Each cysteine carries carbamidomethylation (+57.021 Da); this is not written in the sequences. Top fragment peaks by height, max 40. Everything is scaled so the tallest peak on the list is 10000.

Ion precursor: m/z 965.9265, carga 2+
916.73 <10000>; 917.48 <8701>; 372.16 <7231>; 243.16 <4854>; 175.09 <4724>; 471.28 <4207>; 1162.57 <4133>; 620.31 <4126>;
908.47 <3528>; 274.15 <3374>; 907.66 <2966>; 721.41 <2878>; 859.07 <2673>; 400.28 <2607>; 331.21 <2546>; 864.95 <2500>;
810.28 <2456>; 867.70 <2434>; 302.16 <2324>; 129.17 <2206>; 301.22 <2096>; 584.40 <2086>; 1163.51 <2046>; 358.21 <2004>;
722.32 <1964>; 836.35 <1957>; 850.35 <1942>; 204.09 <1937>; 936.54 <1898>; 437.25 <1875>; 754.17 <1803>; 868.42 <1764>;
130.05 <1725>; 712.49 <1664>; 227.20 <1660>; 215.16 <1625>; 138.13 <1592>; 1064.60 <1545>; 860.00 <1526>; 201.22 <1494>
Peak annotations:
- y3, 331.21
- y7, 810.28
- b2, 243.16
- b3, 372.16
- b4, 471.28
- b5, 584.40
- y1-H2O, 129.17
- y4-H3PO4, 400.28
- y7-H3PO4, 712.49
- y11-H3PO4, 1162.57
- a2, 215.16
- b9-H2O or y9-H3PO4, 936.54
- precursor-H3PO4^2+, 916.73
Top hit: IEEVLSPEGS[Phospho]PSKS[Phospho]PSK
Match confidence: strong
Alternatives: IEEVLSPEGS[Phospho]PS[Phospho]KSPSK (very weak)
PTMs: phosphorylation on S10 and phosphorylation on S14
Elemental formula: C76H129N19O35P2
Mass error: +0.6 ppm
Bond coverage: 6 of 16
Organism: Homo sapiens
Observed mass: 1929.838 Da

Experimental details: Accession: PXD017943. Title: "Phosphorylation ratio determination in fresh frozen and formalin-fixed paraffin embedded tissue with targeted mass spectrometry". The material is from Homo sapiens. Conditions of this sample: material: fresh frozen brain tissue; clinical group: normal brain. Run on Orbitrap Fusion Lumos. Fragment masses are of low resolution, good to about 0.5 m/z.